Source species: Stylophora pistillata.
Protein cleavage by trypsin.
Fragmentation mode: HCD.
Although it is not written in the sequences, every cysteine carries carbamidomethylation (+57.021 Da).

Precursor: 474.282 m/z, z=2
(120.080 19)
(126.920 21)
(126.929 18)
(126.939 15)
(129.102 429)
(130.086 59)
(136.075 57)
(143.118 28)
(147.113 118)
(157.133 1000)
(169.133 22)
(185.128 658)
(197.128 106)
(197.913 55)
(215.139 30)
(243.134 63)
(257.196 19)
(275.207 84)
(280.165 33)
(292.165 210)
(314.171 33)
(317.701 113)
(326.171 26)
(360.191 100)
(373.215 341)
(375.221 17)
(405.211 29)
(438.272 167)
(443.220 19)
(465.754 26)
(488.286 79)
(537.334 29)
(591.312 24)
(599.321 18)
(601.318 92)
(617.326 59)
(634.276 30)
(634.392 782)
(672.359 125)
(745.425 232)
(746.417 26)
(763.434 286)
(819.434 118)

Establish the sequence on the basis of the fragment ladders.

The precursor at m/z 474.282 with charge 2+ has a neutral mass of 946.549 Da.

y ladder from the C-terminus, baseline water + proton = 19.018:
y1 147.113: +128.095 = K
y2 275.207: +128.094 = K
y3 438.272: +163.065 = Y
y4 537.334: +99.062 = V
y5 634.392: +97.058 = P
y6 763.434: +129.042 = E
Remainder from the last y ion to MH+: 184.12 = a gap (could be A + L/I, in either order)

b ladder from the N-terminus, baseline proton = 1.007:
b2 185.128: +184.121 = a gap (could be A + L/I, in either order)
b3 314.171: +129.043 = E

Putting the steps together: <184.121>EPVYKK. This is not a full sequence.

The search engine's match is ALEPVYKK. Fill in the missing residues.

184.121 Da is AL, whose residues add up to 184.121.
Its calculated mass is 946.549 Da, and the precursor gives 946.549.

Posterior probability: 99%
Ion assignments: 129.10 = y1-H2O, 130.09 = y1-NH3, 136.08 = immonium Y, 147.11 = y1, 157.13 = a2, 169.13 = PV-CO internal, 185.13 = b2, 197.13 = PV internal, 215.14 = LE-CO internal, 243.13 = LE internal, 257.20 = y2-H2O, 275.21 = y2, 292.17 = YK internal, 314.17 = b3, 317.70 = y5²⁺, 326.17 = EPV internal, 360.19 = PVY internal, 373.22 = y6-H2O²⁺, 438.27 = y3, 488.29 = PVYK internal, 537.33 = y4, 634.39 = y5, 745.43 = y6-H2O, 763.43 = y6